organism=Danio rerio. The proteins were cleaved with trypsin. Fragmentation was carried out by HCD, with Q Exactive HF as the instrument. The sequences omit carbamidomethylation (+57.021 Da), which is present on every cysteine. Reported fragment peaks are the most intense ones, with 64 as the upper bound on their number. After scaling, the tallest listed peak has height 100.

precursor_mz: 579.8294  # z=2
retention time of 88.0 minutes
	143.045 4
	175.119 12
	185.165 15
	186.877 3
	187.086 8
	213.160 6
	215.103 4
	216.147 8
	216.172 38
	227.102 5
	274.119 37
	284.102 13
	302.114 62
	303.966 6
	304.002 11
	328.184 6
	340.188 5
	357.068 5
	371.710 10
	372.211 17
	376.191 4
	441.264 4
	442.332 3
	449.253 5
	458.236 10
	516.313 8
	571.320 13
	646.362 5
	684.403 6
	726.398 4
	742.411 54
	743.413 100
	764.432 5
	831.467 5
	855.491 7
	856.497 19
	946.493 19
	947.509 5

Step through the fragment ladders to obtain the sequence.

The uncharged mass of the precursor at m/z 579.8294 (2+) is 1157.644 Da.

Start at 19.018 (water plus a proton) and follow the y series from the C-terminus:
y1 175.119: +156.101 = R
y? 458.236: +283.117 = a gap that could be P + W
y? 571.320: +113.084 = L/I
y? 684.403: +113.083 = L/I
y? 831.467: +147.064 = F
y? 946.493: +115.026 = D
Taking the last y ion from MH+ leaves 212.16 = a gap that could be L/I + V

b ladder, starting at 1.007 for a proton, read from the N-terminus:
b2 213.160: +212.153 = a gap that could be L/I + V
b3 328.184: +115.024 = D
b? 855.491: +527.307 = unidentified residues
Step from the last b ion to MH+ less water: 285.15 = a gap that could be E + R, or V + W

From b 855.491, y 458.236 and the neutral mass: 154.07 = a gap that could be G + P
From b 855.491, y 175.119 and the neutral mass: 129.05 = E

That gives {212.153}DFLL{154.07}ER; these steps do not settle the rest. L stands for leucine or isoleucine, which have the same mass.

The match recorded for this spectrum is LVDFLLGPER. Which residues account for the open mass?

Gap 212.153 -> LV (212.152)
Gap 154.07 -> GP (154.074)
Its calculated mass is 1157.644 Da, and the precursor gives 1157.644.

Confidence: 0.99
Annotated peaks:
175.119	y1
185.165	a2
213.160	b2
328.184	b3
458.236	y4
571.320	y5
684.403	y6
831.467	y7
855.491	b8
946.493	y8